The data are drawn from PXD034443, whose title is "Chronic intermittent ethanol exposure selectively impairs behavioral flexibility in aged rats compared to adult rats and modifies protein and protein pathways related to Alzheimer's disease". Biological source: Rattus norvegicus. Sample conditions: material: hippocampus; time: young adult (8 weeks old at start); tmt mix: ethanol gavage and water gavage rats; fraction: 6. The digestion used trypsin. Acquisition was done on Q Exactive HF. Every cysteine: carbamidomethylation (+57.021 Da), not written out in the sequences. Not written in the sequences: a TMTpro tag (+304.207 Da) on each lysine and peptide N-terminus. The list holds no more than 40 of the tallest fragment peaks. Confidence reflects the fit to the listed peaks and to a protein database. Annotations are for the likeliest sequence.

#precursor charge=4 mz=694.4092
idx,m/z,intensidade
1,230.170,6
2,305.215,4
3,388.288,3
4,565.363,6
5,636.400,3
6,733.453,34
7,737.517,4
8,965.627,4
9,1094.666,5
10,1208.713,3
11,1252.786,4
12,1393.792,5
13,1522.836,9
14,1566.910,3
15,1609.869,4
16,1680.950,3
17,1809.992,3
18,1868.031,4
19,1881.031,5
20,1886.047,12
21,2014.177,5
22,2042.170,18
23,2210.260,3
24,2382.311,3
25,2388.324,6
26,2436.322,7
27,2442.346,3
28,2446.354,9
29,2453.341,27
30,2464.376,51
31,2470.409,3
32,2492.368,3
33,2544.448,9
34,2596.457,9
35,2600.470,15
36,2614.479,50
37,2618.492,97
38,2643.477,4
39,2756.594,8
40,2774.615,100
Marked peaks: y3 +GGK 565.363 | y4 +A 636.400 | y5 +P 733.453 | y7 +SK 1252.786 | y10 +GQE 1566.910 | y11 +N 1680.950 | y12 +E 1809.992 | b1 +K 737.517 | b3 +VE 965.627 | b4 +E 1094.666 | b5 +N 1208.713 | b7 +GQ 1393.792 | b8 +E 1522.836 | b9 +S 1609.869 | b10 +K 2042.170 | b12 +PA 2210.260 | a10 2014.177 | precursor 2774.615 | whole tag 305.215
Peptide matches:
1. KVEENGQESKPAGGK 0.99
PTMs: only the fixed ones
Formula: C96[13C]28H208N24[15N]8O37
Error: -0.1 ppm
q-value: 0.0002
Protein: Unc-80 homolog, NALCN channel complex subunit (Unc80, D3ZXX3)
Order not fixed by the main ion series: V2-E3, G6-Q7, G13-K15